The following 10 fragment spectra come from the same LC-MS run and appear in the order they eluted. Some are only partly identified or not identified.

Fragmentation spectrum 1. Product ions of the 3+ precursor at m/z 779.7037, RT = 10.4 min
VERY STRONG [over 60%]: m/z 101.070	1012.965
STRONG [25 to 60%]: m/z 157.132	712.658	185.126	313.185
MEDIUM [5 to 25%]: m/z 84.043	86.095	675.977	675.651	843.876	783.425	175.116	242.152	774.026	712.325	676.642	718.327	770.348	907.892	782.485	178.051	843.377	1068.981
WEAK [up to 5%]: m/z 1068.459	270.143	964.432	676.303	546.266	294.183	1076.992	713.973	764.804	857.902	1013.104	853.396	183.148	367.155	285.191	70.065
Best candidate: ALQPLEEGEDEEKVSHQAGDR [90%]
Ions assigned: 175.116 y1+, 546.266 y5+, 770.348 y7+, 843.377 y15++, 907.892 y16++, 964.432 y17++, 1012.965 y18++, 1076.992 y19++, 718.327 y19+++, 185.126 b2+, 313.185 b3+, 1068.459 y19-NH3++, 157.132 a2+, 285.191 a3+, 774.026 precursor-NH3+++, 70.065 imm P, 84.043 imm E-H2O, 86.095 imm L/I, 101.070 imm Q, 843.876 y15++ isotope

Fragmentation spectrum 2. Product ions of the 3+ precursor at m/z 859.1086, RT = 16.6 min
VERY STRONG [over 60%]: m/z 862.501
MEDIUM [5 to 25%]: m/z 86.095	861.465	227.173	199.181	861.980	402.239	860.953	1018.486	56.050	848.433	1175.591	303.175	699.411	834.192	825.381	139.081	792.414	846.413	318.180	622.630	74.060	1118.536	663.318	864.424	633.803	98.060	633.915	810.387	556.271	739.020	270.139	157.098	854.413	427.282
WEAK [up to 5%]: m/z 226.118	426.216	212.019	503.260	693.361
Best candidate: LLISLSQGNRDESTNVDM[+15.9949]ALVQR [90%]
Ions assigned: 303.175 y2+, 402.239 y3+, 848.433 y7+, 1018.486 y18++, 1118.536 y20++, 227.173 b2+, 199.181 a2+, 74.060 imm T, 86.095 imm L/I

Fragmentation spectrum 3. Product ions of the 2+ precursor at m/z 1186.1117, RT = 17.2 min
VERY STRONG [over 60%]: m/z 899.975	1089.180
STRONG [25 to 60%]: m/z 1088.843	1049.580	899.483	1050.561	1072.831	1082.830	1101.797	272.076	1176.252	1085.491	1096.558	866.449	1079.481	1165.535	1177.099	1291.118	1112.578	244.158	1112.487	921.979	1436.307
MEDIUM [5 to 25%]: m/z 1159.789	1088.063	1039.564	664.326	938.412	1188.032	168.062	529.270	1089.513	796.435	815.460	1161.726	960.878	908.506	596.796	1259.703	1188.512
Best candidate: AGAEAEAGAGAGAGAPLPGVPDPGAALR [60%]
Ions assigned: 796.435 y8+, 1049.580 y11+, 1259.703 y13+, 921.979 y22++, 1112.487 b15+, 1177.099 precursor-H2O++

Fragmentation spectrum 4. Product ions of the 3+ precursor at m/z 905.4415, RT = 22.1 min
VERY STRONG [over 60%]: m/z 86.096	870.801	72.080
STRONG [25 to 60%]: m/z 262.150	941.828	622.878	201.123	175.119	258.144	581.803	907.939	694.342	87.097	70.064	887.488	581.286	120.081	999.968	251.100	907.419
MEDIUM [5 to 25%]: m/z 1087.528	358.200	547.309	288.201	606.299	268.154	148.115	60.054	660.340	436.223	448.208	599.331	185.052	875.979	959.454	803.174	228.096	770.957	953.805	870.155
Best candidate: ETPLKPLPVEALC[+57.0215]DFESDQGLISR [55%]; else C[+57.0215]PPIGM[+15.9949]ESHRIEDNQIRASSMLR with an M+1 precursor [10%]
Different peptides fit this precursor.
Ions assigned, taking the likeliest candidate: 175.119 y1+, 262.150 y2+, 959.454 y17-H2O++, 70.064 imm P, 72.080 imm V, 86.096 imm L/I, 120.081 imm F

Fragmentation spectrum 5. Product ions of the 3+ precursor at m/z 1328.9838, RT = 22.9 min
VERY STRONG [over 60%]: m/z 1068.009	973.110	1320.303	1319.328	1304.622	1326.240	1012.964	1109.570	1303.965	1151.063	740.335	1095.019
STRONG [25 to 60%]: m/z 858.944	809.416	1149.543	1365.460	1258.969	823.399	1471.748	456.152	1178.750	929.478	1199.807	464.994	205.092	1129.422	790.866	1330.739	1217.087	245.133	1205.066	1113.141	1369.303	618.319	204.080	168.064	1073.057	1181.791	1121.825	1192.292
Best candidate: MLVVLLQGTREEDDVVSEDLVHQDVQDLYEAGELK [60%]
Ions assigned: 809.416 y7+, 245.133 b2+

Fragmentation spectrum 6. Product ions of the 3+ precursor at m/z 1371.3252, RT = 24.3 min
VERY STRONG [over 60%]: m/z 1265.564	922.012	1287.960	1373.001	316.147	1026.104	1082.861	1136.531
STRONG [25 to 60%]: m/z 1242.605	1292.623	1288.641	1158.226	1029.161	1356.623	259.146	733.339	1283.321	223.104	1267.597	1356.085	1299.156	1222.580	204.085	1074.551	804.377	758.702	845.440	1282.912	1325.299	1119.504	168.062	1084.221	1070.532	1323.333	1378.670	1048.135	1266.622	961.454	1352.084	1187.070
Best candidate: SYPGSQLDILIDQGKDDQFLSDGQLLPDNFIAAC[+57.0215]TEK [60%]
Ions assigned: 1265.564 y11+, 1378.670 y12+, 1287.960 y35+++, 733.339 b7+, 961.454 b9+, 1074.551 b10+, 223.104 a2+

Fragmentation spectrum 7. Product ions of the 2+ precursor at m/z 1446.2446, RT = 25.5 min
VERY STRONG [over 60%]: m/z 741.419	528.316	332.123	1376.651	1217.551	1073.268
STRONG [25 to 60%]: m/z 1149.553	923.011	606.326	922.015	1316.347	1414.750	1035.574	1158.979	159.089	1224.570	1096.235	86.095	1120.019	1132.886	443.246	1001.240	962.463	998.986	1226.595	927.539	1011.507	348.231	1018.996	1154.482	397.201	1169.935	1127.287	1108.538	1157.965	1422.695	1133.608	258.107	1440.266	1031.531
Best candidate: QLVSEAIAAGIFNDLGSGSNIDLC[+57.0215]VISK [60%]
Ions assigned: 606.326 y5+, 741.419 b7+, 1031.531 y20-H2O++, 1035.574 b11-H2O+, 86.095 imm L/I

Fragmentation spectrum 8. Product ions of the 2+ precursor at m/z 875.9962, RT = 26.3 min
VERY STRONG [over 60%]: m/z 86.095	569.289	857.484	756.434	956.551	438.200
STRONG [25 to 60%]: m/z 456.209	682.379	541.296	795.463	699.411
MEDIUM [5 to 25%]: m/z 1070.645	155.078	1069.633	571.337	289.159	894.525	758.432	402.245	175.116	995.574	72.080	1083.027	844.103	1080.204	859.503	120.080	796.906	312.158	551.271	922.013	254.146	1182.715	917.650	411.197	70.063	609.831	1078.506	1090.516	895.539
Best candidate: [-17.0265]-QLSSGLLLVTGPLSLNR [99%]
Ions assigned: 175.116 y1+, 289.159 y2+, 402.245 y3+, 699.411 y6+, 756.434 y7+, 857.484 y8+, 956.551 y9+, 1069.633 y10+, 1182.715 y11+, 312.158 b3+, 456.209 b5+, 569.289 b6+, 682.379 b7+, 795.463 b8+, 894.525 b9+, 995.574 b10+, 438.200 b5-H2O+, 541.296 a6+, 70.063 imm P, 72.080 imm V, 86.095 imm L/I, 1070.645 y10+ isotope

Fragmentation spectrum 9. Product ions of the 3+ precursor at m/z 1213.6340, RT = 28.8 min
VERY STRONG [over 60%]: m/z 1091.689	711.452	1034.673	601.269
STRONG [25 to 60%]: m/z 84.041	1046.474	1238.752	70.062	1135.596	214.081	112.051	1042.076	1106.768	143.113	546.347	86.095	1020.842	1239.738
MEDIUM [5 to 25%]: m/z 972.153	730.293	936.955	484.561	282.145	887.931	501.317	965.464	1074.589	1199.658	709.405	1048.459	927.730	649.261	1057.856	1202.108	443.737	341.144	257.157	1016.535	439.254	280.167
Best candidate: YIAPTVLVDVQETEPVM[+15.9949]QEEIFGPILPILNVR [60%]
Ions assigned: 501.317 y4+, 711.452 y6+, 1034.673 y9+, 1091.689 y10+, 546.347 y10++, 1238.752 y11+, 1199.658 b11+, 257.157 y2-NH3+, 70.062 imm P, 86.095 imm L/I

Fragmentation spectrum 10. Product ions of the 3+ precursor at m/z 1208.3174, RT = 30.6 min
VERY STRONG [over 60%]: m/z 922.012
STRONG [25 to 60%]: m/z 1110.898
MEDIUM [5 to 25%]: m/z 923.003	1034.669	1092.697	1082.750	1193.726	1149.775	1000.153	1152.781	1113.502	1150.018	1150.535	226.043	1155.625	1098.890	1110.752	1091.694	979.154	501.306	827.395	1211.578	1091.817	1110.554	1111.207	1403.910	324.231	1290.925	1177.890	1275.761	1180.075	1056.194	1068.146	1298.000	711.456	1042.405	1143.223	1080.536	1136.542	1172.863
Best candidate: YIAPTVLVDVQETEPVMQEEIFGPILPILNVR [60%]
Ions assigned: 501.306 y4+, 711.456 y6+, 1034.669 y9+, 1091.694 y10+

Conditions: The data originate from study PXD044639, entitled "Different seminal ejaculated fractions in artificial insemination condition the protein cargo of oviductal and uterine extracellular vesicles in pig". The sample under study is from Sus scrofa domesticus. Sows were inseminated with one of three cumulative boar ejaculate fractions (F1 sperm-rich fraction; F2 F1 plus intermediate fraction; F3 F2 plus post-sperm-rich fraction) or left non-inseminated as controls, with five sows per group. Six days later, extracellular vesicles were isolated from oviductal and uterine flushings and their protein cargo was profiled. These runs appear to be oviductal samples, with the four groups coded A–D. Recorded for this sample: strain: Large White x Landrace crossbred sows; time: day 6 after onset of estrus or insemination; method: Agilent 6550 Q-TOF, reversed-phase C18, positive ESI, auto MS/MS. The protease here was trypsin. Precursor fragmentation: CID.